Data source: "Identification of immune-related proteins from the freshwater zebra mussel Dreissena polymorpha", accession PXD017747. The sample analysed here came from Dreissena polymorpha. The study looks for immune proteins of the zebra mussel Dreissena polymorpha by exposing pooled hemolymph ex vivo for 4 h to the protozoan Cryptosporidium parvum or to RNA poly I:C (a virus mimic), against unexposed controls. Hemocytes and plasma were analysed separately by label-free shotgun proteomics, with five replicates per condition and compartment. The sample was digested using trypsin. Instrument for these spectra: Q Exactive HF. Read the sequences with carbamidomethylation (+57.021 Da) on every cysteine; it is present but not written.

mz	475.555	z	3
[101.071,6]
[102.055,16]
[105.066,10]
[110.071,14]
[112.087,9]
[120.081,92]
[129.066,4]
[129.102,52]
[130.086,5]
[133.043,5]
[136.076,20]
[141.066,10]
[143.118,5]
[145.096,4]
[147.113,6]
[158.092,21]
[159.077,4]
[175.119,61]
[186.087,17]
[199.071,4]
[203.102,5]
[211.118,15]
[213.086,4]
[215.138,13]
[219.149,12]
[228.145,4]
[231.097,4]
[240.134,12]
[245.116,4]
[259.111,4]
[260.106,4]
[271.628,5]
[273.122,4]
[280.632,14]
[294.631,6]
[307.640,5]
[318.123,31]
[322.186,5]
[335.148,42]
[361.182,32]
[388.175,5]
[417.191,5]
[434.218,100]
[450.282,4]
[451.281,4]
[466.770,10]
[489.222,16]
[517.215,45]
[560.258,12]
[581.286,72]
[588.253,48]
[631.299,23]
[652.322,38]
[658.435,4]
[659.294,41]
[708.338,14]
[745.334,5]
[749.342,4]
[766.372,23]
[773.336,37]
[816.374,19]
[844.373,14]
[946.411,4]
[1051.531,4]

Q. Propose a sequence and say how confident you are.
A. ARCEAANAFVCR
Confidence: very high
Other candidates: none found

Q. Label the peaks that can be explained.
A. 102.055 [immonium E] | 112.087 [immonium R-NH3] | 120.081 [immonium F] | 133.043 [immonium C(cam)] | 158.092 [y1-NH3] | 175.119 [y1] | 186.087 [int(AN)] | 211.118 [b2-NH3] | 228.145 [b2] | 259.111 [b4(2+)] | 260.106 [int(VC)] | 294.631 [b5(2+)] | 318.123 [y2-NH3] | 335.148 [y2] | 388.175 [b3] | 417.191 [y3-NH3] | 434.218 [y3] | 489.222 [a4] | 517.215 [b4] | 560.258 [a5] | 581.286 [y4] | 588.253 [b5] | 631.299 [a6] | 652.322 [y5] | 659.294 [b6] | 745.334 [a7] | 749.342 [y6-NH3] | 766.372 [y6] | 773.336 [b7] | 816.374 [a8] | 844.373 [b8]

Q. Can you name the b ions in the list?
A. b2, b3, b4, b5, b6, b7 and b8.

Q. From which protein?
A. Apple domain-containing protein (DPMN_062230, A0A9D4C9F4), residues 256 to 267.